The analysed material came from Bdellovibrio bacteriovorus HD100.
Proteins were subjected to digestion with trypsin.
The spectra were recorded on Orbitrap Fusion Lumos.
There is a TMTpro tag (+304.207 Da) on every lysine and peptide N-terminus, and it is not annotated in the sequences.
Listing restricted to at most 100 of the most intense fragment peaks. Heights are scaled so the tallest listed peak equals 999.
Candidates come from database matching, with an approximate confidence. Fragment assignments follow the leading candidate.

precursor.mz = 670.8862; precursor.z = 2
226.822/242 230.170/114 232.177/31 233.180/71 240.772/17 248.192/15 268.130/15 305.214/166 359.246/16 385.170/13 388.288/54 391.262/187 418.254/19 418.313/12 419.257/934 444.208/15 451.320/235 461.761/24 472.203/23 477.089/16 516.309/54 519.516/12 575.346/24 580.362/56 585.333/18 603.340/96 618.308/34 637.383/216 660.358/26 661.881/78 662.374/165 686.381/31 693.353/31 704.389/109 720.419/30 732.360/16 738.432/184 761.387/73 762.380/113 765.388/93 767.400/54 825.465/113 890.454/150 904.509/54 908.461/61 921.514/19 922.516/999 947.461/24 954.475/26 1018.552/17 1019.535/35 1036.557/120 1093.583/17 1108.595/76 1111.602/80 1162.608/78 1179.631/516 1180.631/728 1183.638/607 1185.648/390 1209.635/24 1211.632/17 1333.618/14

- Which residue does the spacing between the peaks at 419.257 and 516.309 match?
  The peaks are 97.052 apart, matching proline (P) with residue mass 97.053.

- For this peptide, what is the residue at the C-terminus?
  Lysine (K)

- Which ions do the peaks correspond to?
  305.214 is cleaved tag, 391.262 is a1, 419.257 is b1, 451.320 is y1, 461.761 is y6²⁺, 472.203 is int. PSTGE, 516.309 is b2, 575.346 is a3, 580.362 is y2, 585.333 is b3-H2O, 603.340 is b3, 637.383 is y3, 661.881 is p-H2O²⁺, 662.374 is p-NH3²⁺, 686.381 is b4-H2O, 704.389 is b4, 720.419 is y4-H2O, 738.432 is y4, 825.465 is y5, 890.454 is b6, 904.509 is y6-H2O, 922.516 is y6

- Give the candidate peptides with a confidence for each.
  NPSTGEK [0.99]

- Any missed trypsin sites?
  Missed sites: 0.

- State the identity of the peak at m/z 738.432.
  For m/z 738.432, the assignment is y4: the last 4 residues (TGEK), charge 1+.

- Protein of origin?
  Pyruvate, phosphate dikinase (ppdK, Q6MNT6), residues 279 to 285.